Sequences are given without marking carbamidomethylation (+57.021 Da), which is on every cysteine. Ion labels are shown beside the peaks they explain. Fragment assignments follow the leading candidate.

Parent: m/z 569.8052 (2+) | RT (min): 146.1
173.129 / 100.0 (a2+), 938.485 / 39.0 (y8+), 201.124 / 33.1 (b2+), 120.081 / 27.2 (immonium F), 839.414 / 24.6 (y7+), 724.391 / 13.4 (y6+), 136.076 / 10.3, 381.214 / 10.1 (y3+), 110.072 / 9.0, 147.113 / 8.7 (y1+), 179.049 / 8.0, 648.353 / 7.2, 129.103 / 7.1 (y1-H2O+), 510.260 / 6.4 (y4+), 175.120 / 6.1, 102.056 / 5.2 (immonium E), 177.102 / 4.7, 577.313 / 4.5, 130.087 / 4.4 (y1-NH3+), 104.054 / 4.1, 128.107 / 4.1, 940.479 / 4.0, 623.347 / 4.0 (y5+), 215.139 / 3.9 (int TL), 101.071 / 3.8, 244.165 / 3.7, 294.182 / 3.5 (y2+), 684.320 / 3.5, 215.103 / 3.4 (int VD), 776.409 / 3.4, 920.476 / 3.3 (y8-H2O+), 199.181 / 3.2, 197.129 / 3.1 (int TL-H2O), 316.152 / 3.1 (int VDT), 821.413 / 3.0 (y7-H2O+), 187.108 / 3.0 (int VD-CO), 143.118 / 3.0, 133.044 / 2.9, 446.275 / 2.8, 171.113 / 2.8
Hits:
1. SIVDTLESFK 0.99
Monoisotopic mass: 1137.5918 Da | Error: +3.6 ppm | Backbone bonds with an ion: 8 of 9 | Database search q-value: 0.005 | Protein match: Multifunctional fusion protein (KATNAL1, A0A8V0XRV3) | Residues: 68-77 | Organism: Gallus gallus | Neutral mass: 1137.596 Da

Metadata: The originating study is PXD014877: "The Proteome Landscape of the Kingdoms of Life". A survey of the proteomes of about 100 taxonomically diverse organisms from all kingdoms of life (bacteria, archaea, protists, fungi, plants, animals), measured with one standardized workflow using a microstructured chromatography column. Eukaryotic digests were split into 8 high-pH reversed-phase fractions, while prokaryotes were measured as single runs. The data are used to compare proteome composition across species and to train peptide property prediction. The sample: organism: Gallus gallus; fraction: high-pH fraction 7. Enzyme used for proteolysis: trypsin. MS/MS on Q Exactive, fragmentation by HCD.